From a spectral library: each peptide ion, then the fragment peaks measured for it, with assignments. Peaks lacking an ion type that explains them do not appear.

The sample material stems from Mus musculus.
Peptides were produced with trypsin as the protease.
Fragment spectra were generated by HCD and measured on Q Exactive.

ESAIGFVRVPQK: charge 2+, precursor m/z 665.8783
102.055	19	a_1
120.081	31	F immonium
129.102	41	y_1-18
130.086	27	y_1-17
147.113	43	y_1
189.086	11	a_2
199.072	22	b_2-18
270.107	47	b_3-18
288.117	51	b_3
329.182	12	internal SAIG
355.200	14	y_3-17
372.226	30	y_3
457.269	10	y_8-17(2+)
522.320	13	y_9(2+)
601.351	16	y_11(2+)
627.395	19	y_5
656.869	25	p-18(2+)
873.521	24	y_7
930.550	100	y_8
How sure: confident

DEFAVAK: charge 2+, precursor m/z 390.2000
72.081	77	V immonium
84.045	21	E-18 immonium
84.081	46	K-17 immonium
88.040	27	a_1
102.055	15	E immonium
120.081	86	F immonium
129.102	43	y_1-18
130.086	32	y_1-17
147.113	50	y_1
201.124	10	y_2-17
217.081	100	a_2
218.149	56	y_2
245.078	44	b_2
317.219	18	y_3
318.179	12	internal FAV
388.254	42	y_4
535.326	34	y_5
How sure: confident